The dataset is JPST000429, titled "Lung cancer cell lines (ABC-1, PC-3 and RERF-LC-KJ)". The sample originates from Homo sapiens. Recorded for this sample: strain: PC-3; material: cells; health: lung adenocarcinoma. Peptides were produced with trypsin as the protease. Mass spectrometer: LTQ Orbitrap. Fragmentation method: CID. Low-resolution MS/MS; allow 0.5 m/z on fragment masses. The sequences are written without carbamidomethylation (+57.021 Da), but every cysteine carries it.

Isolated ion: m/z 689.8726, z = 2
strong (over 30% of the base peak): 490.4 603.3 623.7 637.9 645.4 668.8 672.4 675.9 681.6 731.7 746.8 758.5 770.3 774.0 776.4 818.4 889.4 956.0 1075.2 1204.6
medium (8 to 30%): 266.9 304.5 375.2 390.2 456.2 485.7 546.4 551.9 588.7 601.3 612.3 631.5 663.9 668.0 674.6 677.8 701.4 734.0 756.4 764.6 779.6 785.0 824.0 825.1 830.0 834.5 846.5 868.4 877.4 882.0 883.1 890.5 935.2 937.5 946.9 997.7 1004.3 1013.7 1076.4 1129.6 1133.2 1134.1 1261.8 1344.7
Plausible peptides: {"[Carbamyl]-YLLLVLMDAER": "85%"}
Chemical formula: C62H103N15O18S
Monoisotopic mass: 1377.7326 Da
Explained intensity: 23%
Bonds covered: 6 of 10
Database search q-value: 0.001
Neutral mass: 1377.731 Da
Annotated peaks: y3 (375.2), y4 (490.4), b4 (546.4), b5 (645.4), b6 (758.5), b7 (889.4), b7 M+1 (890.5), b10 (1204.6)